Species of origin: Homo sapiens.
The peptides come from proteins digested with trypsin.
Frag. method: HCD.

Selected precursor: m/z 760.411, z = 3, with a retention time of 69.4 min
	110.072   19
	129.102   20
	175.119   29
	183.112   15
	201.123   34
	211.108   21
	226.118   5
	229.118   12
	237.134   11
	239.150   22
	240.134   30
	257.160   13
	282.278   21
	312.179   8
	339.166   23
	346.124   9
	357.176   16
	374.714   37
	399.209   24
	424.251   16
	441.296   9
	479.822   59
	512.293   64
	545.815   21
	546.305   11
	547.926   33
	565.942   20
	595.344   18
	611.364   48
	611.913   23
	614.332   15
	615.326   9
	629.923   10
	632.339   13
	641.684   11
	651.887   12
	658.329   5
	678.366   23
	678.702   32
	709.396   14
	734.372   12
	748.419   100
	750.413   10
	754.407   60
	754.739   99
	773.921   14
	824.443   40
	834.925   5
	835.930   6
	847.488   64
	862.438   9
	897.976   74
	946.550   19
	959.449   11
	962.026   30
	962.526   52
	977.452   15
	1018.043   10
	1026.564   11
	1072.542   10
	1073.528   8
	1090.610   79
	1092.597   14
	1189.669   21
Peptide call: EVQKFTEDLVGSVVHVLSHR (confidence 0.99)
Modifications: none | Chemical formula: C101H163N29O31 | Calculated mass: 2278.2070 Da | Matched intensity: 75% | Cleavages seen: 17 of 19 | From protein: MTOR-associated protein MEAK7 (MEAK7, Q6P9B6) | Residues: 125-144 | Order taken from the database: E1-V2, G11-S12
What each peak is:
mz,ion
110.072,immonium H
175.119,y1
201.123,a2
211.108,b2-H2O
229.118,b2
237.134,VH internal
257.160,QK internal
312.179,y2
339.166,b3-H2O
346.124,TED internal
357.176,b3
374.714,y6²⁺
399.209,y3
424.251,y7²⁺
512.293,y4
545.815,y10²⁺
595.344,y11²⁺
611.364,y5
614.332,b5-H2O
632.339,b5
641.684,y17³⁺
651.887,y12²⁺
658.329,b12-H2O²⁺
709.396,y13²⁺
748.419,y6
754.407,precursor-H2O³⁺
754.739,precursor-NH3³⁺
773.921,y14²⁺
824.443,y15²⁺
834.925,b15²⁺
847.488,y7
862.438,b7
897.976,y16²⁺
946.550,y8
959.449,b8-H2O
962.026,y17²⁺
962.526,y17²⁺ isotope
977.452,b8
1072.542,b9-H2O
1073.528,b9-NH3
1090.610,y10
1189.669,y11